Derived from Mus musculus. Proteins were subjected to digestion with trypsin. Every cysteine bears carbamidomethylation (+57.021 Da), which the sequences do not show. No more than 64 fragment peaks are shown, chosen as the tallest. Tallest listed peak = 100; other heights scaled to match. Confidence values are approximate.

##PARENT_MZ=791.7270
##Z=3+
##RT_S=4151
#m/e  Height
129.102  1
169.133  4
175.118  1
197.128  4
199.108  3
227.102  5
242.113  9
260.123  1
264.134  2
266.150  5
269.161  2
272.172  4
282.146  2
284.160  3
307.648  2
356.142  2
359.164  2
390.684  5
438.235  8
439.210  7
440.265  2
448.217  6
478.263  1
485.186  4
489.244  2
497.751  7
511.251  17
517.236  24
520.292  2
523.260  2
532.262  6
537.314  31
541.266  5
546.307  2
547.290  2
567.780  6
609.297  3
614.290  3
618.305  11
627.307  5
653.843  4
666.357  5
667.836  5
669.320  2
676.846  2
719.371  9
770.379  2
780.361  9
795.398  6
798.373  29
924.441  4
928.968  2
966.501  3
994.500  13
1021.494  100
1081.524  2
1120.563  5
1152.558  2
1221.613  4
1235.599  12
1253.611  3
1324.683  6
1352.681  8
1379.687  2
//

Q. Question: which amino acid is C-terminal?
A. That is arginine (R).

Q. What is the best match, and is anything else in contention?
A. RSDSAPPSPVSATVPEEEPPAPR 99%

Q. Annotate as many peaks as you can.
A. 175.118 is y1, 272.172 is y2, 440.265 is y4, 537.314 is y5, 269.161 is y5(2+), 666.357 is y6, 795.398 is y7, 924.441 is y8, 1021.494 is y9, 511.251 is y9(2+), 1120.563 is y10, 1221.613 is y11, 1379.687 is y13, 928.968 is y18(2+), 359.164 is b3, 517.236 is b5, 614.290 is b6, 307.648 is b6(2+), 798.373 is b8, 448.217 is b9(2+), 994.500 is b10, 497.751 is b10(2+), 1081.524 is b11, 541.266 is b11(2+), 1152.558 is b12, 1253.611 is b13, 627.307 is b13(2+), 1352.681 is b14, 676.846 is b14(2+), 520.292 is y5-NH3, 780.361 is b8-H2O, 390.684 is b8-H2O(2+), 439.210 is b9-H2O(2+), 532.262 is b11-H2O(2+), 567.780 is b12-H2O(2+), 1235.599 is b13-H2O, 618.305 is b13-H2O(2+), 667.836 is b14-H2O(2+), 489.244 is a5, 770.379 is a8, 966.501 is a10, 1324.683 is a14, 169.133 is int(PV-CO), 197.128 is int(PV), 199.108 is int(PE-CO), 227.102 is int(PE), 242.113 is int(SAT-H2O), 260.123 is int(SAT), 264.134 is int(PPS-H2O), 266.150 is int(APP), 282.146 is int(PPS), 284.160 is int(SPV), 356.142 is int(PEE), 478.263 is int(PPSPV), 485.186 is int(PEEE)